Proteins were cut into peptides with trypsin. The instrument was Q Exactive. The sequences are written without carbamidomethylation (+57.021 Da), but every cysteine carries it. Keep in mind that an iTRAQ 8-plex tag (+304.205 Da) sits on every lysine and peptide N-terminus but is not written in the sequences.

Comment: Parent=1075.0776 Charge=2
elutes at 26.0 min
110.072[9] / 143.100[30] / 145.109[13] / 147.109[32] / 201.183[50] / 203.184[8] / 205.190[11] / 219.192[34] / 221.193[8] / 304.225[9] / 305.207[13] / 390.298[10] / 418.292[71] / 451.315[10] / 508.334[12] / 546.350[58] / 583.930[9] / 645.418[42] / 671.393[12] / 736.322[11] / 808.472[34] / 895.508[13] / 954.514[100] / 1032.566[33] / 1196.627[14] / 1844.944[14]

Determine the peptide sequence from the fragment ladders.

Neutral mass 2148.141 Da (precursor m/z 1075.0776, 2+).

Start at 19.018 (water plus a proton) and follow the y series from the C-terminus:
y1 451.315: +432.297 = K(+304.21)
y2 508.334: +57.019 = G
y3 671.393: +163.059 = Y
y? 954.514: +283.121 = a gap that could be P + W
Step from the final y ion to the whole peptide (MH+): 1194.63 = a gap, not read here

From a start of one proton (1.007), the b ions read from the N-terminal end:
b1 418.292: +417.285 = L/I with the terminal +304.21
b2 546.350: +128.058 = Q
b3 645.418: +99.068 = V
b4 808.472: +163.054 = Y
b5 895.508: +87.036 = S
b6 1032.566: +137.058 = H

Given the precursor mass, the b ion at 1032.566 and the y ion at 954.514 break bonds that are 163.08 apart: Y

Reading, N- to C-terminus: LQVYSHY{283.121}YGK (unresolved stretches are given as masses). Any L could be I.

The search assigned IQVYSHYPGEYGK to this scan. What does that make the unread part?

PGE accounts for the 283.121 gap (calc. 283.117).
Whole peptide: calculated 2148.147 Da, measured 2148.141.

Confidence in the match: confident, 99%
Peak identities: 110.072 (Imm-H) | 305.207 (intact tag) | 390.298 (a1) | 418.292 (b1) | 451.315 (y1) | 508.334 (y2) | 546.350 (b2) | 645.418 (b3) | 671.393 (y3) | 808.472 (b4) | 895.508 (b5) | 954.514 (y6) | 1032.566 (b6)